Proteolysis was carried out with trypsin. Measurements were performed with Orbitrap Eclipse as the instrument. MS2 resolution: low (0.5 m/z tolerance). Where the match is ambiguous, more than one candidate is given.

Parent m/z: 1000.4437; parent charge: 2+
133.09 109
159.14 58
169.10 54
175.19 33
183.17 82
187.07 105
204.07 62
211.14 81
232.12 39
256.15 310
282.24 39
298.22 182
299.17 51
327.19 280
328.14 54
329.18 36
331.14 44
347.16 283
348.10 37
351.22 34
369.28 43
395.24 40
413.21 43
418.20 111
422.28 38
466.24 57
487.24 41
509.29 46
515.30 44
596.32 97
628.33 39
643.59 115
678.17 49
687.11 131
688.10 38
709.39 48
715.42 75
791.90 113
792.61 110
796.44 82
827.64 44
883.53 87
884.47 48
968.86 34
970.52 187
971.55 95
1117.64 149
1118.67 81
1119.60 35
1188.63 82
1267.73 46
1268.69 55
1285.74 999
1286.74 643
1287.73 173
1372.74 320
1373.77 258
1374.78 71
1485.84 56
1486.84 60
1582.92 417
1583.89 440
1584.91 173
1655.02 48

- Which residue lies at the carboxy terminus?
  R (arginine).

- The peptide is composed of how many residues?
  Its length is 19 residues.

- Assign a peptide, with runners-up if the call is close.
  * DAC[Carbamidomethyl]APLSPAFSSSLSSC[Carbamidomethyl]SR (confidence 99%)

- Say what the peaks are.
  a2 = 159.14 | b2-H2O = 169.10 | y1 = 175.19 | b2 = 187.07 | b3 = 347.16 | b4 = 418.20 | y3 = 422.28 | a5 = 487.24 | y4 = 509.29 | b5 = 515.30 | y5 = 596.32 | b6 = 628.33 | y12²⁺ = 643.59 | y13²⁺ = 687.11 | y6 = 709.39 | b7 = 715.42 | y15²⁺ = 791.90 | y7 = 796.44 | y16²⁺ = 827.64 | y8 or b9 = 883.53 | y9 = 970.52 | y9 M+1 = 971.55 | y10 or b11 = 1117.64 | y11 = 1188.63 | y12-H2O = 1267.73 | y12-NH3 = 1268.69 | y12 = 1285.74 | y12 M+1 = 1286.74 | y13 = 1372.74 | y13 M+1 = 1373.77 | y14 = 1485.84 | y14 M+1 = 1486.84 | y15 = 1582.92 | y15 M+1 = 1583.89

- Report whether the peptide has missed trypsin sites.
  Zero missed sites.

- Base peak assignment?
  m/z 1285.74 is assigned as y12, that is, the last 12 residues (PAFSSSLSSCSR), charge 1+.